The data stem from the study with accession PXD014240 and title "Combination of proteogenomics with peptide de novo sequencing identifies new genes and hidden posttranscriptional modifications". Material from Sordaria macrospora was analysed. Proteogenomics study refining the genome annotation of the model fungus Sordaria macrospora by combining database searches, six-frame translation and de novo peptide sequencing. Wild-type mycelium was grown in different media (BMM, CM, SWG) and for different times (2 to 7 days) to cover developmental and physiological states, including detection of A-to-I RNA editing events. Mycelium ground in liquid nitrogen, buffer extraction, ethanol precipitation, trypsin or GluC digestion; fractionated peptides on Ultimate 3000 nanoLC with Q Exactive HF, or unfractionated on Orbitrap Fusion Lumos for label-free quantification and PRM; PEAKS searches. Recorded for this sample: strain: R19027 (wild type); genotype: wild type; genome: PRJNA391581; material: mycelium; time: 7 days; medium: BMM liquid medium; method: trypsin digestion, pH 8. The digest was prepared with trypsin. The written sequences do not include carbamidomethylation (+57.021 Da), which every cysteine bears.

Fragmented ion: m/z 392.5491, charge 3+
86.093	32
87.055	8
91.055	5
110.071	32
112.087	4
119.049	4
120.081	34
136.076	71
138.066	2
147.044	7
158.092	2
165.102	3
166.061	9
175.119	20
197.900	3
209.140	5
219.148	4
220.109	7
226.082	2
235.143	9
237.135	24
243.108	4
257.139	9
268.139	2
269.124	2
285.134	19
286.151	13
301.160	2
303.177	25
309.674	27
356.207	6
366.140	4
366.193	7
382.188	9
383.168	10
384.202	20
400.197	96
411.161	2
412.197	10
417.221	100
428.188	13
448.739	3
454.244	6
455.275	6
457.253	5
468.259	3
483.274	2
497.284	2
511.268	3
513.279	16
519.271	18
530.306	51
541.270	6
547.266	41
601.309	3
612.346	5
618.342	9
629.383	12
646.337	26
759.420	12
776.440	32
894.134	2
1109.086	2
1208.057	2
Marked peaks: 175.12 y1 +R; 303.18 y2 +Q; 417.22 y3 +N; 530.31 y4 +L; 776.44 y6 +FV; 457.25 y7(2+) +H; 400.20 b3 +YVH; 547.27 b4 +F; 646.34 b5 +V; 759.42 b6 +L; 158.09 y1-NH3; 286.15 y2-NH3; 513.28 y4-NH3; 257.14 y4-NH3(2+); 612.35 y5-NH3; 448.74 y7-NH3(2+); 382.19 b3-H2O; 235.14 a2; 519.27 a4; 618.34 a5; 209.14 internal-VH-CO; 237.14 internal-VH; 243.11 internal-NQ; 285.13 internal-HF; 384.20 internal-VHF; 483.27 internal-VHFV; 497.28 internal-HFVL; 87.06 N immonium; 110.07 H immonium; 112.09 R-NH3 immonium; 120.08 F immonium; 136.08 Y immonium
Top candidate: YVHFVLNQR (prob. 99%)
Formula: C55H82N16O13
Calculated mass: 1174.6247 Da
Precursor mass error: +0.6 ppm
Matched intensity: 78%
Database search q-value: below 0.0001
Organism: Sordaria macrospora
Observed mass: 1174.625 Da
Stretches of unproven order: Y1-V2